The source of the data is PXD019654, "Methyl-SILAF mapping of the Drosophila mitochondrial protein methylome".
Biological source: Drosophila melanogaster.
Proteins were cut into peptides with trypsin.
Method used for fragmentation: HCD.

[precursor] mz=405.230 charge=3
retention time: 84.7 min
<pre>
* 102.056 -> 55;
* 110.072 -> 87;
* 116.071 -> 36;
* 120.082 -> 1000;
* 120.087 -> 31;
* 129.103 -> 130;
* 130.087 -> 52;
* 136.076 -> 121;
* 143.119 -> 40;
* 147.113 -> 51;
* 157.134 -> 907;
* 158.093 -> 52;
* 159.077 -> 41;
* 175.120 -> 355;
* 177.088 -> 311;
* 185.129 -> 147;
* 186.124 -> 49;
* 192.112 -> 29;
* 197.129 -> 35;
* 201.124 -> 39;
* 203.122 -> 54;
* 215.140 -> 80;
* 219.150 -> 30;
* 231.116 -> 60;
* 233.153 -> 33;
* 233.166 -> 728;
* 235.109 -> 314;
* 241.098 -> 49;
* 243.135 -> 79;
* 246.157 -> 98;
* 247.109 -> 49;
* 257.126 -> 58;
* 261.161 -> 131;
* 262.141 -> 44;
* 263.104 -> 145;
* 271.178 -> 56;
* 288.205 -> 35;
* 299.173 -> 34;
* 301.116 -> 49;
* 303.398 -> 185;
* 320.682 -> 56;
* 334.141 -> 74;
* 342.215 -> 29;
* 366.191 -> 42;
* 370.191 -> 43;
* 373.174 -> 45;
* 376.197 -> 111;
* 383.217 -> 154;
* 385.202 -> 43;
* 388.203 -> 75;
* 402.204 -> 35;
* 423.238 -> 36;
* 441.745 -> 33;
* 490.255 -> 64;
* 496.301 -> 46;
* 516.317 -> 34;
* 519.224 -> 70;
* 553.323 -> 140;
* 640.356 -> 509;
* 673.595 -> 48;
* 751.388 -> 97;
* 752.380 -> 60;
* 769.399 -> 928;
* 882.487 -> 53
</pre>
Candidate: AIFIESGIHAR
Confidence in the match: 99%
Formula: C55H88N16O15
Calculated mass: 1212.6615 Da
Intensity explained: 68%
Matched peaks: {"imm(E)": 102.056, "imm(H)": 110.072, "imm(F)": 120.082, "a2": 157.134, "y1-NH3": 158.093, "y1": 175.120, "b2": 185.129, "y3^2": 192.112, "internal IE-CO": 215.140, "internal IF-CO": 233.166, "internal IE": 243.135, "y2": 246.157, "internal IF": 261.161, "y6^2": 320.682, "y3-NH3": 366.191, "y7-H2O^2": 376.197, "y3": 383.217, "y7^2": 385.202, "y8^2": 441.745, "y4": 496.301, "y5": 553.323, "y6": 640.356, "y7-H2O": 751.388, "y7": 769.399, "y8": 882.487}